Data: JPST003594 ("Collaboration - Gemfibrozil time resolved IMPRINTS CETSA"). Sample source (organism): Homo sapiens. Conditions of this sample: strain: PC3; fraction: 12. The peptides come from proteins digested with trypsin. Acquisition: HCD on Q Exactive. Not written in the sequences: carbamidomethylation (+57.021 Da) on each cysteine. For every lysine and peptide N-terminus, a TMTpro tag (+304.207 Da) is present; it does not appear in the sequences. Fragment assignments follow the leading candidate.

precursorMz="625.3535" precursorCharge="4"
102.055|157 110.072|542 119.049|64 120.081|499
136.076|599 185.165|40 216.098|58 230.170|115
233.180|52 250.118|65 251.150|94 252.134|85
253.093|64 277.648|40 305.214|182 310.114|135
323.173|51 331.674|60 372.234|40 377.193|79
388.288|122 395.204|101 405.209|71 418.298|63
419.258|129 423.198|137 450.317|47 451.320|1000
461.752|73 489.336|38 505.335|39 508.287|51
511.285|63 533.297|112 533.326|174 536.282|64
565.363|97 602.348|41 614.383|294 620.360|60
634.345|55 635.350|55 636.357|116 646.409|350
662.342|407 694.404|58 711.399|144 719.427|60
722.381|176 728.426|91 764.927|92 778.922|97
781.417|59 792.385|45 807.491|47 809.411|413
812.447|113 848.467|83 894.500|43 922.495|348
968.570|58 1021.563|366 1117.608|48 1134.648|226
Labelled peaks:
* 451.32 = y1
* 614.38 = y2
* 728.43 = y3
* 419.26 = b1
* 533.30 = b2
* 662.34 = b3
* 809.41 = b4
* 922.50 = b5
* 1021.56 = b6
* 1134.65 = b7
* 636.36 = b8 2+
* 722.38 = b10 2+
* 778.92 = b11 2+
* 711.40 = y3-NH3
* 812.45 = y4-NH3
* 792.39 = b4-NH3
* 634.35 = a3
* 781.42 = a4
* 894.50 = a5
* 216.10 = int. TN
* 251.15 = int. IH
* 253.09 = int. HN(+0.98)
* 310.11 = int. HN(+0.98)G
* 423.20 = int. IHN(+0.98)G
* 102.06 = immonium E
* 110.07 = immonium H
* 120.08 = immonium F
* 136.08 = immonium Y
* 305.21 = intact tag
Peptide matches:
* NNEFIVIHN(+0.98)GIITNYK - 95%
Modifications: deamidation on N9; Monoisotopic mass: 2497.3826 Da; Precursor mass error: +0.9 ppm; Share of listed intensity explained: 72%; Backbone bonds with an ion: 13 of 15; Residues whose order the peaks leave open: N9-G10, I12-T13